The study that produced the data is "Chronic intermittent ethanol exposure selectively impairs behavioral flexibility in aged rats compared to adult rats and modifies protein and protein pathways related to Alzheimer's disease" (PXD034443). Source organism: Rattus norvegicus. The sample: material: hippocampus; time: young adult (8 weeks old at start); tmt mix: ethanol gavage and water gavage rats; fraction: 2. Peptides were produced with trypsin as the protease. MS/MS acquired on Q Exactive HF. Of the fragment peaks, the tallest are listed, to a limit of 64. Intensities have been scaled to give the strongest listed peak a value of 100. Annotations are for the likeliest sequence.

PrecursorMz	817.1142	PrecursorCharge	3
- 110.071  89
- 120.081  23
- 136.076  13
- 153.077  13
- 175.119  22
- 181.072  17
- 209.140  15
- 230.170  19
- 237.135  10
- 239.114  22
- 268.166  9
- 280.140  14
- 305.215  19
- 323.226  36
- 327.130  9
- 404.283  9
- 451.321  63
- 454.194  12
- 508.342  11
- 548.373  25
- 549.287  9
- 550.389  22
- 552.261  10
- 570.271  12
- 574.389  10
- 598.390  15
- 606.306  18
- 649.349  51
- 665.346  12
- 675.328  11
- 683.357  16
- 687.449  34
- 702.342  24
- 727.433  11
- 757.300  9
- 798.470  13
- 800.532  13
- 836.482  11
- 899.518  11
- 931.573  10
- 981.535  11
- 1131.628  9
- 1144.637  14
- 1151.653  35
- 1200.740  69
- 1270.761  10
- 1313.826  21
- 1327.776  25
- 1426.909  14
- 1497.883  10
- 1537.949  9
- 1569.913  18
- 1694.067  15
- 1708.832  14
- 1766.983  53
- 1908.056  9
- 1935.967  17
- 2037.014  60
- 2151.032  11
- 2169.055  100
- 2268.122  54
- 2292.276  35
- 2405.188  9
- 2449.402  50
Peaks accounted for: 451.32 (y1 +K[TMTpro]); 550.39 (y2 +V); 687.45 (y3 +H); 800.53 (y4 +L); 931.57 (y5 +M); 1270.76 (y8 +PEL); 1327.78 (y9 +G); 1497.88 (y11 +GI); 1766.98 (y14 +PGD); 239.11 (b2 +HT); 570.27 (b5 +VTM); 683.36 (b6 +I); 552.26 (b5-H2O); 665.35 (b6-H2O); 268.17 (int IPG); 327.13 (int PGDG); 110.07 (imm H); 305.22 (cleaved tag)
Assignment: HTVTMIPGDGIGPELMLHVK[TMTpro] - very high, 99%
Calculated monoisotopic mass: 2448.3194 Da | Error: +0.6 ppm | Intensity explained: 30% | Cleavages seen: 11 of 19 | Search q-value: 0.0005 | Protein: Isocitrate dehydrogenase [NAD] subunit gamma 1, mitochondrial (Idh3g, P41565) | Species: Rattus norvegicus | Neutral mass: 2448.321 Da | Stretches of unproven order: H1-T2, V3-M5, P7-D9, G10-I11, P13-L15